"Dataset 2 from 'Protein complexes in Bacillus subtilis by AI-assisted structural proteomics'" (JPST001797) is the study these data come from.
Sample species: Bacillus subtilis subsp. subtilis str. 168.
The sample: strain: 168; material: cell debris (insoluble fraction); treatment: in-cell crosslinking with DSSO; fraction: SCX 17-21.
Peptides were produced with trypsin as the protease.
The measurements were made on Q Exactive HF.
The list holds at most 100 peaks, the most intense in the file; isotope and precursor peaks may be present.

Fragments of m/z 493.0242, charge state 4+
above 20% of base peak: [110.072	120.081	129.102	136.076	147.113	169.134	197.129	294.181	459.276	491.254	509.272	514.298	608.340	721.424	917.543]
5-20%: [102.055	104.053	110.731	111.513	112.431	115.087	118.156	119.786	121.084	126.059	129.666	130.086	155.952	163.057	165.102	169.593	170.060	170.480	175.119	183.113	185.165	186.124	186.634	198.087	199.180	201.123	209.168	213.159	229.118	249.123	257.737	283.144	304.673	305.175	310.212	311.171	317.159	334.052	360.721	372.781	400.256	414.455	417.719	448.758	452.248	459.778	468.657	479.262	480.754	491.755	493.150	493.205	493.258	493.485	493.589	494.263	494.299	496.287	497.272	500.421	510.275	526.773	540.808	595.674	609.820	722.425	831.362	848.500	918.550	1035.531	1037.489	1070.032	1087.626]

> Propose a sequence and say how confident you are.
KGTLNVEFYPVLVGSAFK (confidence 99%)

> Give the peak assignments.
102.055	E immonium
120.081	F immonium
121.084	F immonium isotope
129.102	y1-H2O
130.086	y1-NH3
136.076	Y immonium
147.113	y1
169.134	internal-PV-CO
183.113	y3++
185.165	internal-VL-CO
186.124	b2
197.129	internal-PV
201.123	internal-VE-CO
213.159	internal-VL
229.118	internal-VE
294.181	y2
304.673	y6++
310.212	internal-PVL
400.256	b4
452.248	y4
459.276	y9++
459.778	y9++ isotope
496.287	b5-H2O
497.272	b5-NH3
509.272	y5
510.275	y5 isotope
514.298	b5
526.773	b9++
540.808	y10++
608.340	y6
721.424	y7
722.425	y7 isotope
917.543	y9
918.550	y9 isotope

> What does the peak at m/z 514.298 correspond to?
The ion observed at m/z 514.298 is b5. It represents the first 5 residues (KGTLN), charge 1+.

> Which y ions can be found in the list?
y1, y2, y3, y4, y5, y6, y7, y9 and y10.

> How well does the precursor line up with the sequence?
Calculated m/z: 493.0253; error: -2.2 ppm.